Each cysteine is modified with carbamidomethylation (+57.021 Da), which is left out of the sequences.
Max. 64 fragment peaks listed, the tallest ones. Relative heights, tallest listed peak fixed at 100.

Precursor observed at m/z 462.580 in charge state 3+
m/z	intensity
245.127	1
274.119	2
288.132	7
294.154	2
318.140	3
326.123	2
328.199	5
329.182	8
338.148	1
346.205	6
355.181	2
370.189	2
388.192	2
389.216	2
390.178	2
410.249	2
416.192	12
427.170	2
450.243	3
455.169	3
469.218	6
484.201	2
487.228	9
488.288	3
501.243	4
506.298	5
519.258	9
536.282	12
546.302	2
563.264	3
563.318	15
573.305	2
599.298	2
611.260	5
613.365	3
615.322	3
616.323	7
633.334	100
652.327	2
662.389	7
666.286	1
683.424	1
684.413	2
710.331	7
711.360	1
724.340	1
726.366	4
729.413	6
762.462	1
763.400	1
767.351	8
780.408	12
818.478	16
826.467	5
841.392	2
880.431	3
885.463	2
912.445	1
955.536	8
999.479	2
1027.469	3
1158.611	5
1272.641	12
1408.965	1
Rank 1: IDAMHGVVGPYVK
How sure: near certain
Other possibilities: none in contention
Molecular formula: C63H100N16O17S
Monoisotopic mass: 1384.7173 Da
Share of listed intensity explained: 19%
Cleavages seen: 6 of 12
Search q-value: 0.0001
Protein: Phosphoglucomutase-1 (PGM1, P36871)
Organism: Homo sapiens
Order not fixed by the main ion series: D2-M4, G6-V7, P10-K13
Ions assigned:
y4-18 488.288
y4 506.298
y5 563.318
y6 662.389
b7 724.340
y8 818.478
b9 880.431
y9 955.536
y12 1272.641

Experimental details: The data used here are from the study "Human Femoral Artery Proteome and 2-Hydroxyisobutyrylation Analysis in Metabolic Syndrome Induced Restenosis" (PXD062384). The biological source of the sample is Homo sapiens. Proteolytic enzyme: trypsin. Recorded on timsTOF Pro. Fragment m/z values are singly charged equivalents where a charge could be assigned, and as recorded otherwise.